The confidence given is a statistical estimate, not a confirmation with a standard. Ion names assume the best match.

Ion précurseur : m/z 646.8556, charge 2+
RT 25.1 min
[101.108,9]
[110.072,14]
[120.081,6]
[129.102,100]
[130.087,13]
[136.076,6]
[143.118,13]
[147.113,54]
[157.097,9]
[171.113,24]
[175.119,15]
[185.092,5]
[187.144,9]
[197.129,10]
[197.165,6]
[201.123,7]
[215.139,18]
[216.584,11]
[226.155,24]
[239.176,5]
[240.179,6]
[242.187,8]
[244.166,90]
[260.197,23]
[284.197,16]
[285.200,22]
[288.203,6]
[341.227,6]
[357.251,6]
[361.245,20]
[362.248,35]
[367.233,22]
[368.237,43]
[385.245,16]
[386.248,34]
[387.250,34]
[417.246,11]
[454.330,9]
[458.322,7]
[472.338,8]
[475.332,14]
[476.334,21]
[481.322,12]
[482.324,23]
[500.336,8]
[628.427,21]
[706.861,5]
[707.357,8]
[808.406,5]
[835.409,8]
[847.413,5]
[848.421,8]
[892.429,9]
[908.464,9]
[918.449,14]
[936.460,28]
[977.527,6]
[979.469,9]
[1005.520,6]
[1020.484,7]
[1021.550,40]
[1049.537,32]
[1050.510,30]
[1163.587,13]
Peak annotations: y1+ +K at 147.113; y2+ +P at 244.166; y3+ +L at 357.251; b7+ at 835.409; b8+ +T at 936.460; b9+ +L at 1049.537; y1-H2O+ at 129.102; y1-NH3+ at 130.087; y2-H2O+ at 226.155; b8-H2O+ at 918.449; a8+ at 908.464; a9+ at 1021.550; imm K at 101.108; imm F at 120.081
Matches:
#1 IFRESMATLPK: 90%
Mods: none; Chemical formula: C58H97N15O16S; Calculated monoisotopic mass: 1291.6958 Da; Mass error: +0.6 ppm; Intensity explained: 39%; Bond coverage: 4 of 10; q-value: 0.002; Protein: Ornithine aminotransferase (EmuJ_001032200, U6I0U1); Species: Echinococcus multilocularis

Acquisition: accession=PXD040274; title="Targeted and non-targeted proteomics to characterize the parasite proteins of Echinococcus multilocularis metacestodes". Derived from Echinococcus multilocularis. For digestion, trypsin was used. Note that fragmentation was by HCD.